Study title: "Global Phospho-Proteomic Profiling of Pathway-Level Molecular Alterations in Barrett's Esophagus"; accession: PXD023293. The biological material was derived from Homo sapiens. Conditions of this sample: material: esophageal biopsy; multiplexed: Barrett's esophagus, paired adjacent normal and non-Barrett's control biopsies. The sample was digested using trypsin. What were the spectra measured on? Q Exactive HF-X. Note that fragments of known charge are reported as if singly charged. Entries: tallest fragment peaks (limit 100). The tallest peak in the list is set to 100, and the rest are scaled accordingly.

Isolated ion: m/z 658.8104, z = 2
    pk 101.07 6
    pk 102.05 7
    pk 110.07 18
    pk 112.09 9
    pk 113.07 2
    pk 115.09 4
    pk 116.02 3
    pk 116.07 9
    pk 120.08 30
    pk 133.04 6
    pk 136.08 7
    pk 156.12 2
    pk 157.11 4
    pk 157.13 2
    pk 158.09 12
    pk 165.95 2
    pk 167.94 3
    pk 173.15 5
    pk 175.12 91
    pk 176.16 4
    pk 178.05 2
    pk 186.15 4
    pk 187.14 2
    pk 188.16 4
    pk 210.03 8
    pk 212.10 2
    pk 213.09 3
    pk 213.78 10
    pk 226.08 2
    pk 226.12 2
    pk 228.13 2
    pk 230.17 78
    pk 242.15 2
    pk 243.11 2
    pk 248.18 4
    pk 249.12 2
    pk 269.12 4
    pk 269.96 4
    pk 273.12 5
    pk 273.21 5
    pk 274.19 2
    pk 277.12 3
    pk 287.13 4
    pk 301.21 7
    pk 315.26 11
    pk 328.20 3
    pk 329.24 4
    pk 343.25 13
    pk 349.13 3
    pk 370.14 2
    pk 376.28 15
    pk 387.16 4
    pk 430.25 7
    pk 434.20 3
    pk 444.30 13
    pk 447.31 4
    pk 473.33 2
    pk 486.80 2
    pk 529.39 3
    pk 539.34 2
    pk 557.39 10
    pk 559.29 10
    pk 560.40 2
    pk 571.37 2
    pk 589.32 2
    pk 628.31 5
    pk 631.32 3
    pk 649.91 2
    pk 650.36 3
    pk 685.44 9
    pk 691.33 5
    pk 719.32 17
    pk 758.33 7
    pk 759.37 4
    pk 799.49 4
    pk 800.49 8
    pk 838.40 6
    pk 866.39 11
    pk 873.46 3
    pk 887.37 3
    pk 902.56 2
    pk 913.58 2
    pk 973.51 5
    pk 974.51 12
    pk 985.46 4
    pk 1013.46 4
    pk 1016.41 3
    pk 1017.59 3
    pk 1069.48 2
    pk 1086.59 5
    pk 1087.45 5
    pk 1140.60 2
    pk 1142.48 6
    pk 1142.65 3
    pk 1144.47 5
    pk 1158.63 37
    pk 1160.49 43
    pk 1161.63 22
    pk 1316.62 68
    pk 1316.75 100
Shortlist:
1. (+229.16)-AEEC(+57.02)FFER (99%)
Theoretical neutral mass: 1315.6070 Da; Protein match: Transmembrane emp24 domain-containing protein 2 (TMED2, Q15363); Protein's organism: Homo sapiens; Neutral mass: 1315.606 Da; Peptide ends: one end was not made by the enzyme; Order not shown by the fragments: none
Fragment matches: 102.05 [immonium E], 112.09 [immonium R-NH3], 120.08 [immonium F], 133.04 [immonium C(cam)], 157.11 [y1-H2O], 158.09 [y1-NH3], 175.12 [y1], 230.17 [cleaved tag], 273.21 [a1], 287.13 [y2-NH3], 301.21 [b1], 430.25 [b2], 434.20 [y3-NH3], 559.29 [b3], 691.33 [a4], 719.32 [b4], 758.33 [y5], 838.40 [a5], 866.39 [b5], 887.37 [y6], 985.46 [a6], 1013.46 [b6], 1016.41 [y7], 1316.62 [prec]